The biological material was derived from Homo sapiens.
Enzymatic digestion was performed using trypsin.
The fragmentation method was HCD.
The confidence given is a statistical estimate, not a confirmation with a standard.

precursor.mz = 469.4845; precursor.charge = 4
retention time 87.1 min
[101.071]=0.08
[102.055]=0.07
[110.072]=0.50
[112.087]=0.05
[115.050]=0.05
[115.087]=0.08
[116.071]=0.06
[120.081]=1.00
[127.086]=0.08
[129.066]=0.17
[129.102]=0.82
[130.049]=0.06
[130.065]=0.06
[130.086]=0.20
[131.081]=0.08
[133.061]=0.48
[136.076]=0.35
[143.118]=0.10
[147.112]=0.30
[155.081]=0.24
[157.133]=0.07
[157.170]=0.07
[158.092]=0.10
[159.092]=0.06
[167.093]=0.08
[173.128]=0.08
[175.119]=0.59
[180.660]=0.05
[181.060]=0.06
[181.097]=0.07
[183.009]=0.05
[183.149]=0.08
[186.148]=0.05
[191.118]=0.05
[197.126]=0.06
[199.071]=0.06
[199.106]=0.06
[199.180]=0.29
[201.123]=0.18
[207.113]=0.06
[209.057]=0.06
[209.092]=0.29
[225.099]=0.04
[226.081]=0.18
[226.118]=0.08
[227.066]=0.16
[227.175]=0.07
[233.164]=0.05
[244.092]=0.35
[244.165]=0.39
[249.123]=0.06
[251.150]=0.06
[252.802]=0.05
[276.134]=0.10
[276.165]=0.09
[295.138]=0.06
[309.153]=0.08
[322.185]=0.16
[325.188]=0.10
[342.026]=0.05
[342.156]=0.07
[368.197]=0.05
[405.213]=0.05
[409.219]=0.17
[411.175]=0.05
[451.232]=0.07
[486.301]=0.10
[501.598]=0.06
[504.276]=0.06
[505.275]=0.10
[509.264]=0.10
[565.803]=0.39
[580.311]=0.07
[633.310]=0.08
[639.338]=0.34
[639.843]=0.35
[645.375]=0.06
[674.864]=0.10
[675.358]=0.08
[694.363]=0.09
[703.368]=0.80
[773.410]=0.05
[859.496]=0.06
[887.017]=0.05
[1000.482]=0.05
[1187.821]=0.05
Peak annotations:
120.081	immonium F
703.368	y12^2
175.119	y1
110.072	immonium H
565.803	y9^2
639.843	y10^2 13C
244.092	b2
639.338	y10^2
199.180	int(II-CO)
155.081	int(PG)
226.081	b2-H2O
409.219	y3
129.066	int(GA)
322.185	y2
227.066	b2-NH3
276.134	int(GAF)
158.092	y1-NH3
509.264	y8^2
674.864	y11^2
694.363	y12-H2O^2
127.086	int(PG-CO)
633.310	y5
226.118	int(PGA)
101.071	immonium Q
102.055	immonium E
227.175	int(II)
501.598	y13^3
1000.482	y8-NH3
112.087	immonium R-NH3
225.099	int(SH)
Rank 1: DQEPGAFIIRDSHSFR
Probability: 0.99
Chemical formula: C82H123N25O26; Monoisotopic mass: 1873.9071 Da; Bonds covered: 11 of 15; From protein: Tensin-1 (TNS1, Q9HBL0); Residues: 1583-1598; Taxon: Homo sapiens; Order not fixed by the main ion series: D1-Q2, I9-D11, S12-H13